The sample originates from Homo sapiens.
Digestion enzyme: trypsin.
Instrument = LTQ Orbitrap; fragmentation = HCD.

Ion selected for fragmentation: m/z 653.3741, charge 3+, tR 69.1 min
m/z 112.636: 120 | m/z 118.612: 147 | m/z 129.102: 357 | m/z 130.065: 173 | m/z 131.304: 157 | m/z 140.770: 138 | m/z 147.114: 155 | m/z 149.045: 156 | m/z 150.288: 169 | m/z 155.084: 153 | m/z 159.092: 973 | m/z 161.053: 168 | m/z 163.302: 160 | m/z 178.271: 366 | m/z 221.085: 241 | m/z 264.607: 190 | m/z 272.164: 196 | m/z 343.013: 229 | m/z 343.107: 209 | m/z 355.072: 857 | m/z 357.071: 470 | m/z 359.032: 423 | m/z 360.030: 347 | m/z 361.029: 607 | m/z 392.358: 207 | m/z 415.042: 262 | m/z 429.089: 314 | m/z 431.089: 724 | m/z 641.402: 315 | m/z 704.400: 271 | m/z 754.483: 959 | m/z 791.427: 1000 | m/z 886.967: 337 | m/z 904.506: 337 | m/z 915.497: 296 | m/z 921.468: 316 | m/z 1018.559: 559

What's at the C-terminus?
That is lysine (K).

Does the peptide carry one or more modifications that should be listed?
Modifications to report: none.

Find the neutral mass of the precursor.
By the relation M = (m/z − 1.00728) × 3, M is 1957.100 Da.

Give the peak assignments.
y1 147.114 | y6 704.400 | y7 791.427 | y8 904.506 | y9 1018.559 | y16^2 915.497 | b6 641.402 | b7 754.483 | y1-H2O 129.102 | int. ITG 272.164 | immonium W 159.092

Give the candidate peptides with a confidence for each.
KQITGLLWNLSSNDKLK (firm, 99%)